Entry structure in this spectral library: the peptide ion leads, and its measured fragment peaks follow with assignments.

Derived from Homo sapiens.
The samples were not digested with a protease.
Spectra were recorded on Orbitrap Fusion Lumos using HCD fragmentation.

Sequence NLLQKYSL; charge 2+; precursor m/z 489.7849
'110.067','2'
'110.071','31'
'120.081','11'
'123.117','2'
'129.102','17'
'131.070','2'
'132.102','16' (y1)
'133.086','20'
'136.076','19' (immonium Y)
'141.102','2'
'155.118','8'
'165.055','2'
'166.086','2'
'173.128','10'
'177.112','10'
'178.215','3'
'181.097','2'
'182.081','3'
'183.113','13'
'183.149','3'
'197.129','3'
'199.180','4' (internal LL-CO)
'200.139','100' (a2)
'200.150','2'
'201.124','7' (y2-H2O)
'204.138','2'
'213.087','2'
'215.139','3'
'216.123','4'
'219.134','11' (y2)
'221.139','3'
'223.155','5'
'224.139','3'
'225.123','3'
'227.175','2' (internal LL)
'228.122','2'
'228.134','30' (b2)
'229.118','2'
'239.150','8'
'240.098','4'
'240.134','8'
'242.150','20' (internal LQ)
'243.134','2'
'245.128','3'
'249.159','5'
'251.103','2' (internal YS)
'257.161','5' (internal QK)
'263.139','15'
'266.125','12'
'282.181','2'
'323.207','3' (b3-H2O)
'325.188','3'
'334.187','5'
'341.218','11' (b3)
'343.187','2'
'344.172','2'
'353.218','3'
'355.162','2'
'361.199','5'
'362.182','21'
'370.245','8' (internal LQK)
'376.223','5' (y6 2+)
'379.210','10'
'391.208','3'
'403.197','3'
'409.778','2'
'415.254','9'
'420.224','5' (internal QKY)
'430.209','2'
'434.242','2'
'437.756','3'
'445.219','3'
'455.283','2'
'462.245','25'
'472.758','4'
'473.214','2'
'473.296','4'
'505.314','3'
'507.256','2' (internal QKYS)
'510.292','25' (y4)
'515.299','4'
'533.308','22' (internal LQKY)
'587.257','4'
'602.331','3'
'620.340','20' (y5-H2O)
'621.328','12' (y5-NH3)
'621.384','4'
'638.351','20' (y5)
'656.378','7'
'665.237','3'
'675.263','2'
'716.396','2'
'733.426','4' (y6-H2O)
'742.423','2' (b6-H2O)
'743.412','4' (b6-NH3)
'751.435','38' (y6)
'760.434','5' (b6)
'761.425','4'
'847.468','3' (b7)
'874.503','19'
Reliability: secure, 99%

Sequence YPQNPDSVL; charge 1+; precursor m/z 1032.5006
'115.087','7'
'120.081','9'
'126.055','7'
'127.086','7'
'129.102','22'
'136.076','19' (immonium Y)
'143.082','7'
'143.838','5'
'147.077','6'
'148.066','5'
'155.081','10'
'155.525','6'
'159.749','6'
'160.984','5'
'169.097','17'
'171.076','14'
'178.219','9'
'186.848','6'
'187.108','12'
'197.593','6'
'198.088','6'
'212.103','13'
'213.087','19'
'226.119','51'
'233.128','30' (a2)
'243.109','9'
'243.145','14'
'259.092','6'
'261.124','20' (b2)
'277.086','10'
'282.109','26' (internal PDS-H2O)
'283.139','10'
'286.563','7'
'298.140','27'
'300.119','35' (internal PDS)
'304.437','7'
'312.167','17'
'316.609','7'
'323.135','20'
'327.130','7' (internal NPD)
'340.161','100' (internal PQN)
'341.145','8'
'342.203','8'
'352.113','8'
'353.181','23'
'358.140','10'
'361.150','13'
'371.171','19'
'371.193','23'
'381.176','33'
'389.182','26' (b3)
'396.151','17'
'397.209','12'
'399.188','25' (internal PDSV)
'414.162','11' (internal NPDS)
'423.863','6'
'427.183','33'
'429.278','7'
'445.172','8'
'458.203','28'
'467.225','9'
'475.229','32' (a4)
'486.198','54' (b4-NH3)
'495.220','33'
'496.204','19'
'496.859','7'
'503.225','84' (b4)
'508.131','8'
'508.174','8'
'509.138','8'
'512.271','17' (y5-H2O)
'513.233','17'
'526.252','25'
'530.282','65' (y5)
'540.266','42'
'552.241','27' (internal PQNPD)
'557.275','8'
'563.159','8'
'611.340','26'
'621.261','7'
'622.247','9'
'639.276','12' (internal PQNPDS)
'639.337','46'
'644.322','11' (y6)
'652.069','8'
'681.241','8'
'698.279','12' (b6-NH3)
'715.307','13' (b6)
'721.316','10'
'738.406','11'
'739.304','8'
'767.299','13'
'784.326','9' (b7-H2O)
'802.333','14' (b7)
'869.434','29' (y8)
'873.405','15' (a8)
'883.423','7'
'901.400','20' (b8)
'934.086','7'
'1014.490','10' (parent-H2O)
Reliability: secure, 99%